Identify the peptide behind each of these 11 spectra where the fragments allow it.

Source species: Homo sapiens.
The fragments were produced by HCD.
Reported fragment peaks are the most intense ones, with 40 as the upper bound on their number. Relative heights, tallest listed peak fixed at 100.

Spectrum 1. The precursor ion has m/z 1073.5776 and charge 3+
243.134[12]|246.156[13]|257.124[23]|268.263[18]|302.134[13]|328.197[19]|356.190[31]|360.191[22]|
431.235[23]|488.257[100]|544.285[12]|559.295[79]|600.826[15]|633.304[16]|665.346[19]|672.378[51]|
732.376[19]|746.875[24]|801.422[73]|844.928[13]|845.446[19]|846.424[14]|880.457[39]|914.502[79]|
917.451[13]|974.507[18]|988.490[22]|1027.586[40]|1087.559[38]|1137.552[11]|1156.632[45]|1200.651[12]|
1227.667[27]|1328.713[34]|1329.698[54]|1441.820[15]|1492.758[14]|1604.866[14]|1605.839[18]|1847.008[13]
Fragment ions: 243.134 -> internal LE | 246.156 -> y2 | 257.124 -> internal NAA | 302.134 -> internal TAE | 356.190 -> internal LAGN | 360.191 -> internal PVY | 431.235 -> y4 | 488.257 -> y5 | 559.295 -> y6 | 633.304 -> internal PVYMAA | 672.378 -> y7 | 801.422 -> y8 | 914.502 -> y9 | 1027.586 -> y10 | 1087.559 -> b21-H2O++ | 1156.632 -> y11 | 1227.667 -> y12 | 1328.713 -> y13 | 1604.866 -> y15
Call: ERVGAGAPVYMAAVLEYLTAEILELAGNAAR (90%)
Mods: none
Intensity explained: 65%
Observed mass: 3217.711 Da
Order taken from the database: E1-E16, Y17-L18, N28-A29, A30-R31

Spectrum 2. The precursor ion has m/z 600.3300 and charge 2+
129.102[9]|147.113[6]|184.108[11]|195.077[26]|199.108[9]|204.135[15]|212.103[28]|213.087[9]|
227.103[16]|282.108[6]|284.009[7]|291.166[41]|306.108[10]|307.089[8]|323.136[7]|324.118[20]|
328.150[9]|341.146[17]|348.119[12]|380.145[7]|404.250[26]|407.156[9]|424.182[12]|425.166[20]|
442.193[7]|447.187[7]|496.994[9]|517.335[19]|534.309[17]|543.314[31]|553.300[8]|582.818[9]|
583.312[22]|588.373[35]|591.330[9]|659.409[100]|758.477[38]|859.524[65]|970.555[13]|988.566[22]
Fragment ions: 129.102 -> y1-H2O | 147.113 -> y1 | 184.108 -> a2 | 195.077 -> b2-NH3 | 199.108 -> internal PE-CO | 204.135 -> y2 | 212.103 -> b2 | 227.103 -> internal PE | 291.166 -> y3 | 323.136 -> b3-H2O | 324.118 -> b3-NH3 | 328.150 -> internal PET | 341.146 -> b3 | 404.250 -> y4 | 424.182 -> b4-H2O | 425.166 -> b4-NH3 | 442.193 -> b4 | 517.335 -> y5 | 534.309 -> y11-H2O++ | 543.314 -> y11++ | 588.373 -> y6 | 591.330 -> precursor-H2O++ | 659.409 -> y7 | 758.477 -> y8 | 859.524 -> y9 | 970.555 -> y10-H2O | 988.566 -> y10
Call: NPETVAALLSGK (90%)
Mods: none
Intensity explained: 84%
Observed mass: 1198.645 Da
Order taken from the database: none

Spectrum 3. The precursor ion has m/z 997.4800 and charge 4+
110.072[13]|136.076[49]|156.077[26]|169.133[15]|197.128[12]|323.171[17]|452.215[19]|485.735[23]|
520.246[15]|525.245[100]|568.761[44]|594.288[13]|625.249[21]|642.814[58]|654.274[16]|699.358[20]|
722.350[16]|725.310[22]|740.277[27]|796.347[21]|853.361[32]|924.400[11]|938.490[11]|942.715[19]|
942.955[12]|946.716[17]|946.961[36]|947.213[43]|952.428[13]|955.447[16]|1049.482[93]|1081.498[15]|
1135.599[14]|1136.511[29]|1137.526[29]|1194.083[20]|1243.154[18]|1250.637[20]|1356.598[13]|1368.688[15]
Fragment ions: 110.072 -> imm. H | 136.076 -> imm. Y | 156.077 -> y1 | 169.133 -> internal PV-CO | 197.128 -> internal PV | 323.171 -> internal PPQ | 452.215 -> internal PPQE | 525.245 -> y9++ | 568.761 -> y10++ | 594.288 -> internal PPQEAA | 625.249 -> y5 | 654.274 -> b6 | 725.310 -> b7 | 740.277 -> y6 | 796.347 -> b8 | 853.361 -> y7 | 924.400 -> b9 | 946.716 -> y35++++ | 946.961 -> y35++++ iso1 | 947.213 -> y35++++ iso2 | 952.428 -> y8 | 955.447 -> y18++ | 1049.482 -> y9 | 1136.511 -> y10 | 1194.083 -> y22++ | 1356.598 -> y12
Call: SDPPQEAAQFTSQVIILNHPGQISAGYSPVIDC(cam)HTAH picked at isotope +1 (70%); SDPPQEAAQFTSQ(deam)VIILNHPGQISAGYSPVIDC(cam)HTAH (20%); other (10%)
The 1 Da shift has two readings: isotope or deamidation.
Observed mass: 3985.891 Da (M+1 peak)

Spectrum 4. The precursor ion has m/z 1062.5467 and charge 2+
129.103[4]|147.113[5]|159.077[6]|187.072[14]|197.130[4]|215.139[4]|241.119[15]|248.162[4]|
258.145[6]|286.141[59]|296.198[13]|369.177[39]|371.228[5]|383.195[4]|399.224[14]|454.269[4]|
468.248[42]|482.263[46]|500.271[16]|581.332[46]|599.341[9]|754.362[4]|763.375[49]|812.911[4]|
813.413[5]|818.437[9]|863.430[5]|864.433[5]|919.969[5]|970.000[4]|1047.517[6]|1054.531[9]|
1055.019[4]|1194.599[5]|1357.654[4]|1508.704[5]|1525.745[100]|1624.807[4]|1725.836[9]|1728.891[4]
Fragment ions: 129.103 -> y1-H2O | 147.113 -> y1 | 159.077 -> a2 | 187.072 -> b2 | 197.130 -> internal VP | 215.139 -> internal IT | 248.162 -> y2 | 258.145 -> a3 | 286.141 -> b3 | 371.228 -> a4 | 399.224 -> b4 | 482.263 -> b5-H2O | 500.271 -> b5 | 581.332 -> b6-H2O | 599.341 -> b6 | 754.362 -> y13-H2O++ | 763.375 -> y13++ | 812.911 -> y14++ | 813.413 -> y14++ iso1 | 863.430 -> y15++ | 919.969 -> y16++ | 1047.517 -> y9 | 1194.599 -> y10 | 1357.654 -> y11 | 1508.704 -> y13-NH3 | 1525.745 -> y13 | 1624.807 -> y14 | 1725.836 -> y15
Call: N(deam)AVITVPAYFNDSQRQATK (99%)
Mods: deamidation on N1
Intensity explained: 74%
Observed mass: 2123.079 Da
Order taken from the database: N1-A2, P7-A8, N11-A17

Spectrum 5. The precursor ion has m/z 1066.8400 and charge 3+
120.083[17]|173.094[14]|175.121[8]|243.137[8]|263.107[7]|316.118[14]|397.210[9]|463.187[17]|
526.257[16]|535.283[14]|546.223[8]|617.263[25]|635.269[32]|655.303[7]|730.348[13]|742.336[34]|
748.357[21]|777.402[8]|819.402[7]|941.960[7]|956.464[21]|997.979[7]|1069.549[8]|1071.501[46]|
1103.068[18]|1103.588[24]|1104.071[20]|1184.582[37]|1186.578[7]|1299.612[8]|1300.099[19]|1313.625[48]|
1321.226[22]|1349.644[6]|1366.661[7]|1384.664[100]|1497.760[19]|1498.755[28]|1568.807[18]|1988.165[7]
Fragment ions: 120.083 -> imm. F | 243.137 -> internal EL | 263.107 -> internal FD | 397.210 -> y3 | 526.257 -> y4 | 655.303 -> y5 | 742.336 -> y6 | 956.464 -> y8 | 1071.501 -> y9 | 1184.582 -> y10 | 1313.625 -> y11 | 1366.661 -> y12-H2O | 1384.664 -> y12 | 1497.760 -> y13 | 1498.755 -> b13-NH3 | 1568.807 -> y14
Call: (carb)-PDRAC(cam)RLAKAAFDDAIAELDTLSEESYK (90%)
Mods: carbamylation on the N-terminus and carbamidomethylation on C5
Intensity explained: 56%
Observed mass: 3197.498 Da
Order taken from the database: P1-D14, T21-L22, S26-K28

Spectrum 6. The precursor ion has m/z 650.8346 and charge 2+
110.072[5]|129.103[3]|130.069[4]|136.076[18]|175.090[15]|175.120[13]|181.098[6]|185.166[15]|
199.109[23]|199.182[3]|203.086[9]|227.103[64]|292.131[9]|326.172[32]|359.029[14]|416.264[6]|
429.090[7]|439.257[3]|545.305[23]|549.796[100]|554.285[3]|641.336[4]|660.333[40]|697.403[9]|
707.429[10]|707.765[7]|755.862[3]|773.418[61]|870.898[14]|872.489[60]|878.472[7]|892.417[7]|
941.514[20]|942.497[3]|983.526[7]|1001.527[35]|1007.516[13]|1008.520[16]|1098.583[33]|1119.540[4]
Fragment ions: 175.090 -> a2 | 175.120 -> y1 | 199.109 -> internal PE-CO | 203.086 -> b2 | 227.103 -> internal PE | 326.172 -> internal PEV | 416.264 -> y3 | 439.257 -> internal PEVL | 545.305 -> y4 | 549.796 -> y9++ | 554.285 -> internal PEVLD | 641.336 -> b6 | 660.333 -> y5 | 773.418 -> y6 | 872.489 -> y7 | 983.526 -> y8-H2O | 1001.527 -> y8 | 1098.583 -> y9
Call: MAPEVLDEQIR (99%)
Mods: none
Intensity explained: 73%
Observed mass: 1299.655 Da
Order taken from the database: M1-A2, Q9-I10

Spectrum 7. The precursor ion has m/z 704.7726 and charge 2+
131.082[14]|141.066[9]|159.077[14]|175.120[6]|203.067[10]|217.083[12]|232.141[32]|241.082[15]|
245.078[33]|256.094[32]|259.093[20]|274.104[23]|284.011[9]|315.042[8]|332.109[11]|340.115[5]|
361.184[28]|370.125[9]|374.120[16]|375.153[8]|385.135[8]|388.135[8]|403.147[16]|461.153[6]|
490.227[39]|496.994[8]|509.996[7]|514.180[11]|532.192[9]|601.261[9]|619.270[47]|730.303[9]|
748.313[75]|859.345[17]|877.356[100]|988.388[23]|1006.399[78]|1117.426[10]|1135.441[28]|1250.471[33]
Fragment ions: 131.082 -> a2 | 141.066 -> b2-H2O | 159.077 -> b2 | 175.120 -> y1 | 203.067 -> internal SD | 217.083 -> internal DE-CO | 232.141 -> y2 | 241.082 -> internal EE-H2O | 245.078 -> internal DE | 256.094 -> b3-H2O | 259.093 -> internal EE | 274.104 -> b3 | 332.109 -> internal SDE | 361.184 -> y3 | 370.125 -> internal EEE-H2O | 374.120 -> internal DEE | 375.153 -> a4 | 385.135 -> b4-H2O | 388.135 -> internal EEE | 403.147 -> b4 | 461.153 -> internal SDEE | 490.227 -> y4 | 514.180 -> b5-H2O | 532.192 -> b5 | 601.261 -> y5-H2O | 619.270 -> y5 | 730.303 -> y6-H2O | 748.313 -> y6 | 859.345 -> y7-H2O | 877.356 -> y7 | 988.388 -> y8-H2O | 1006.399 -> y8 | 1117.426 -> y9-H2O | 1135.441 -> y9 | 1250.471 -> y10
Call: ASDEEEEEEEGR (99%)
Mods: none
Intensity explained: 96%
Observed mass: 1407.531 Da
Order taken from the database: A1-S2

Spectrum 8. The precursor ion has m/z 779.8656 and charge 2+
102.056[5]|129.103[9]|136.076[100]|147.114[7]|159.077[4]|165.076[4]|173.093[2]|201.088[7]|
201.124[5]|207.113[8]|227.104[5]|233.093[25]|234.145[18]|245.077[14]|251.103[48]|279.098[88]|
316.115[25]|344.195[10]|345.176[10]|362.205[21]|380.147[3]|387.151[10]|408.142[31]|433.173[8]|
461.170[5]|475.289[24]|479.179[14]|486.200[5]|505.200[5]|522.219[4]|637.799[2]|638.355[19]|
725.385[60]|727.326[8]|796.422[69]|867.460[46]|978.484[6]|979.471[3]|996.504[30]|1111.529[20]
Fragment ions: 102.056 -> imm. E | 129.103 -> y1-H2O | 136.076 -> imm. Y | 147.114 -> y1 | 159.077 -> internal AS | 173.093 -> internal EA-CO | 201.088 -> internal EA | 233.093 -> internal SY-H2O | 234.145 -> y2 | 245.077 -> internal DE | 251.103 -> internal SY | 279.098 -> internal YD | 316.115 -> internal DEA | 344.195 -> y3-H2O | 345.176 -> y3-NH3 | 362.205 -> y3 | 387.151 -> internal DEAA | 408.142 -> internal YDE | 475.289 -> y4 | 479.179 -> internal YDEA | 637.799 -> y11++ | 638.355 -> y5 | 725.385 -> y6 | 796.422 -> y7 | 867.460 -> y8 | 978.484 -> y9-H2O | 979.471 -> y9-NH3 | 996.504 -> y9 | 1111.529 -> y10
Call: (ac)-NKYDEAASYIQSK (85%); other (15%)
Mods: acetylation on the N-terminus
Intensity explained: 93%
Observed mass: 1557.717 Da
Order taken from the database: N1-K2

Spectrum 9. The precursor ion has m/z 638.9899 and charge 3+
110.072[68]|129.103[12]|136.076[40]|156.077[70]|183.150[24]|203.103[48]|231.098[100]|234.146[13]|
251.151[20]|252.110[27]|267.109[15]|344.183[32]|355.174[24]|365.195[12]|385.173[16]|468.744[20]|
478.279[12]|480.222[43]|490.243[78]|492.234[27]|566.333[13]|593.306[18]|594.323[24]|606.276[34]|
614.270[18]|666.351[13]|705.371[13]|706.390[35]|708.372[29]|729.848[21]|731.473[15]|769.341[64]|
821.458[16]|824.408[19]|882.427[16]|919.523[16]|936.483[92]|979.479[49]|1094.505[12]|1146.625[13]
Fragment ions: 110.072 -> imm. H | 136.076 -> imm. Y | 156.077 -> y1 | 203.103 -> a2 | 231.098 -> b2 | 251.151 -> internal LH | 252.110 -> internal HN | 267.109 -> y2-NH3 | 344.183 -> b3 | 355.174 -> y3 | 365.195 -> internal LHN | 385.173 -> y6++ | 468.744 -> b8++ | 478.279 -> internal ILHN | 480.222 -> internal HNID | 490.243 -> y8++ | 492.234 -> y4 | 566.333 -> a5 | 594.323 -> b5 | 606.276 -> y5 | 708.372 -> b6 | 729.848 -> y12++ | 769.341 -> y6 | 821.458 -> b7 | 882.427 -> y7 | 936.483 -> b8 | 979.479 -> y8 | 1094.505 -> y9 | 1146.625 -> b10
Call: TEILHNIDPLYNHAQH (99%)
Mods: none
Intensity explained: 84%
Observed mass: 1913.948 Da
Order taken from the database: T1-E2, A14-Q15

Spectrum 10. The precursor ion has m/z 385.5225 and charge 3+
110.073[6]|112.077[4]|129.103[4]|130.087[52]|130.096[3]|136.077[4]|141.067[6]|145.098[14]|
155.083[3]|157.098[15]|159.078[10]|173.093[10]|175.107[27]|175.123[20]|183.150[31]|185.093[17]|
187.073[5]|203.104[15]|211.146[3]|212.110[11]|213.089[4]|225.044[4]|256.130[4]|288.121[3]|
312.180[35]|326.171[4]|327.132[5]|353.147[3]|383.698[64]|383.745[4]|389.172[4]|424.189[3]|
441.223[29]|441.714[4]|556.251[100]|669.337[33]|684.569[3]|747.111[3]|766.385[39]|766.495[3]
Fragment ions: 110.073 -> imm. H | 145.098 -> internal TA-CO | 155.083 -> internal TA-H2O | 159.078 -> internal AD-CO | 173.093 -> internal TA | 175.107 -> a2 | 175.123 -> y1 | 183.150 -> internal PI-CO | 185.093 -> b2-H2O | 187.073 -> internal AD | 203.104 -> b2 | 211.146 -> internal PI | 212.110 -> y3-H2O++ | 213.089 -> internal DP | 256.130 -> b3-H2O | 288.121 -> internal TAD | 312.180 -> y2 | 326.171 -> internal DPI | 383.698 -> y6++ | 389.172 -> b4 | 441.223 -> y3 | 556.251 -> y4 | 669.337 -> y5 | 766.385 -> y6
Call: TTADPIDEHR (99%)
Mods: none
Intensity explained: 80%
Observed mass: 1153.546 Da
Order taken from the database: A3-D4

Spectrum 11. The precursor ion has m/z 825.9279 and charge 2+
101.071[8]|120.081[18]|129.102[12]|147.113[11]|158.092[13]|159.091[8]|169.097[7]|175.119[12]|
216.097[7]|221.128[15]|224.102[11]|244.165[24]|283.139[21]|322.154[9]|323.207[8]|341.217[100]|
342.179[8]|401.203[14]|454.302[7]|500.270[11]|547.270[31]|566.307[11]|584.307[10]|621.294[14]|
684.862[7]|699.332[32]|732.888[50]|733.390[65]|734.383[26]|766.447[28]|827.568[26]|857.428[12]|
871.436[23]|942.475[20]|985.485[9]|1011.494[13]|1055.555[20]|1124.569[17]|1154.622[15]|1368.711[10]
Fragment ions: 120.081 -> imm. F | 129.102 -> y1-H2O | 147.113 -> y1 | 158.092 -> a2 | 169.097 -> internal AP | 244.165 -> y2 | 283.139 -> b3 | 323.207 -> y3-H2O | 341.217 -> y3 | 342.179 -> internal PPF | 454.302 -> y4 | 566.307 -> y5-NH3 | 584.307 -> internal PPFLE | 684.862 -> y12++ | 699.332 -> internal PPFLED | 733.390 -> y13++ | 1011.494 -> y9 | 1124.569 -> y10 | 1368.711 -> y12
Call: NAPPFLEDPSQ(deam)LPPK (55%); NAPPFLEDPSQLPPK picked at isotope +1 (35%)
Observed mass: 1649.841 Da